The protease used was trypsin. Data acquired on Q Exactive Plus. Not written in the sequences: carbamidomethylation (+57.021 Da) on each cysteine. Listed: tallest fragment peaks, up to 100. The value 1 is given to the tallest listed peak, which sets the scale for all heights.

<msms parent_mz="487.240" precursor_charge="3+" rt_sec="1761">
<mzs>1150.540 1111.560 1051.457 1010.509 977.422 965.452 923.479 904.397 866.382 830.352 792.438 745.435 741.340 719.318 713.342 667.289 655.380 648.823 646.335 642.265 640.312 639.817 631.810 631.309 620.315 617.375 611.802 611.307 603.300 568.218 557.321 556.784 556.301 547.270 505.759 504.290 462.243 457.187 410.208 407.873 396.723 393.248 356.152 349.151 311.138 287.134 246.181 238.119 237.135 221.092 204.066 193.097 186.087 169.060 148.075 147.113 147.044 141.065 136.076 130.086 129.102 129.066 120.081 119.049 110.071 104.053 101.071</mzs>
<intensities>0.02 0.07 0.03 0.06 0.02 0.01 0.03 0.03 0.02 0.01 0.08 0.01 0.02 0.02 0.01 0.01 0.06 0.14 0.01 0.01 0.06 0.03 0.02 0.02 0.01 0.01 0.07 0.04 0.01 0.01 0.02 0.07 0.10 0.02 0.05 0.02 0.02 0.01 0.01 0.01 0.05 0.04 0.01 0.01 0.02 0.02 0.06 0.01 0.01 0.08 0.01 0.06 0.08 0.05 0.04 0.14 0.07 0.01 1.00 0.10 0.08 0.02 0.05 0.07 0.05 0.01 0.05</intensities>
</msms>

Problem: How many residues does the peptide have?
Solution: Residue count: 12.

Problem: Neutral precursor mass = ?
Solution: A neutral mass of 1458.698 Da follows from (m/z − 1.00728) × 3.

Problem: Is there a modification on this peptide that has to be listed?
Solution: No, none to report.

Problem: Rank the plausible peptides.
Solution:
1) YGQTSMHVYFVK (near certain, 99%)

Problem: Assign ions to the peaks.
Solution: {"147.113": "y1", "246.181": "y2", "393.248": "y3", "655.380": "y5", "792.438": "y6", "396.723": "y6^2", "923.479": "y7", "462.243": "y7^2", "1010.509": "y8", "505.759": "y8^2", "1111.560": "y9", "620.315": "y10^2", "648.823": "y11^2", "221.092": "b2", "349.151": "b3", "904.397": "b8", "129.102": "y1-18", "130.086": "y1-17", "611.307": "y10-18^2", "611.802": "y10-17^2", "639.817": "y11-18^2", "640.312": "y11-17^2", "193.097": "a2", "186.087": "int(GQ)", "237.135": "int(HV)", "287.134": "int(GQT)", "311.138": "int(YF)", "410.208": "int(VYF)", "457.187": "int(TSMH)", "101.071": "Imm-Q", "104.053": "Imm-M", "110.071": "Imm-H", "120.081": "Imm-F", "136.076": "Imm-Y"}

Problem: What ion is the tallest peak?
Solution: The identity of the m/z 136.076 peak is Imm-Y: the immonium ion of tyrosine.

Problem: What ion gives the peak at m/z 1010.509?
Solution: The m/z 1010.509 peak is y8, meaning the last 8 residues (SMHVYFVK), charge 1+.

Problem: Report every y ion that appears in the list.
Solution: y1, y2, y3, y5, y6, y7, y8, y9, y10 and y11.